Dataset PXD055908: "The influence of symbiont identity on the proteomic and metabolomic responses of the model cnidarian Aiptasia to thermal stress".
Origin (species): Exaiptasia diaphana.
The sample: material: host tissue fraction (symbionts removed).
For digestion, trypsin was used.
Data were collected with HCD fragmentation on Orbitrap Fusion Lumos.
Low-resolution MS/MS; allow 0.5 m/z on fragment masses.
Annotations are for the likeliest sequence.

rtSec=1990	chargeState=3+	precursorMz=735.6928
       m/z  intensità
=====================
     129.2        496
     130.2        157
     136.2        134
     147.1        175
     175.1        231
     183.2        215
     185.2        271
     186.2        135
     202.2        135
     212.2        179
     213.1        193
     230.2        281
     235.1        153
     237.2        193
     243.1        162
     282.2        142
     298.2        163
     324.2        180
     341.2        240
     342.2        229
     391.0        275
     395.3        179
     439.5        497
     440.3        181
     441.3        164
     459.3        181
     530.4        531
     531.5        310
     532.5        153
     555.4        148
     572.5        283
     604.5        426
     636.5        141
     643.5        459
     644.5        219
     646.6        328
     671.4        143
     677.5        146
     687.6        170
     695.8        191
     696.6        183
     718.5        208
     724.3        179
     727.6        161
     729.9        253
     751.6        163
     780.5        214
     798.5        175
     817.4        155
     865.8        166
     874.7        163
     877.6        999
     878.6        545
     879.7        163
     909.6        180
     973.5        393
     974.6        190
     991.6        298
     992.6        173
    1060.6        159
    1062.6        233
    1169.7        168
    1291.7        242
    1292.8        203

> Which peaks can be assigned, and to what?
y1 175.1; y4 459.3; y5 530.4; y6 643.5; y7 780.5; y7++ 391.0; y8 877.6; y8++ 439.5; y9 991.6; y10 1062.6; y12 1291.7; y12++ 646.6; y16++ 874.7; b10++ 572.5; y9-H2O 973.5; b2-H2O 212.2; b2-NH3 213.1; b3-H2O 341.2; b5-H2O 555.4; a2 202.2; b2 or y4++ 230.2; parent-H2O+++ 729.9; y6 isotope 644.5; y8 isotope 878.6; y9 isotope 992.6; y12 isotope 1292.8

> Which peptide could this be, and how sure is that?
QTEVDNQVNDANPHIANIGR
ID confidence: 99%
Next best: none found

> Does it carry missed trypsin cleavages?
Count: 0.

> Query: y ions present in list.
y1, y4, y5, y6, y7, y8, y9, y10, y12 and y16.

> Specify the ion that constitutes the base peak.
At m/z 877.6 the ion is y8, which denotes the last 8 residues (PHIANIGR), charge 1+.